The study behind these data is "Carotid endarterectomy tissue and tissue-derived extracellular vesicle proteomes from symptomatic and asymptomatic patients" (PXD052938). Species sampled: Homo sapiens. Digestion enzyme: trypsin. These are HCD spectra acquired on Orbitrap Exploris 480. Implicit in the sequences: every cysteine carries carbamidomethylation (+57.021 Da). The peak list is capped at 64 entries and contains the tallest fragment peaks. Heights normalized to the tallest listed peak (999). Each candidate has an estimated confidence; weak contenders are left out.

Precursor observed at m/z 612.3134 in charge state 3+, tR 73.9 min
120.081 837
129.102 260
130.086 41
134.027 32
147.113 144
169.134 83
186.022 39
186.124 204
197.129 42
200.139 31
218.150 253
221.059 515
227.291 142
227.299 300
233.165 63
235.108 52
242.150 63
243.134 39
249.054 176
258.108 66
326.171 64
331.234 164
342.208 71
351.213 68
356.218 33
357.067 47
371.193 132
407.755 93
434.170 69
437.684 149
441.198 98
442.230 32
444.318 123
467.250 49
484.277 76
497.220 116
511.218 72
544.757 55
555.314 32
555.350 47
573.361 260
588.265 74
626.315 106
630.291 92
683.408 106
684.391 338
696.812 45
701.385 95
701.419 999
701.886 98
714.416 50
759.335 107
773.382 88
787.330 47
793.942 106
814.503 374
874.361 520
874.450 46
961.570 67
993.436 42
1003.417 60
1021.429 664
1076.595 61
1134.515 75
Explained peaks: no ion series assigned
Likeliest peptide: no reliable match
Precursor neutral mass: 1833.918 Da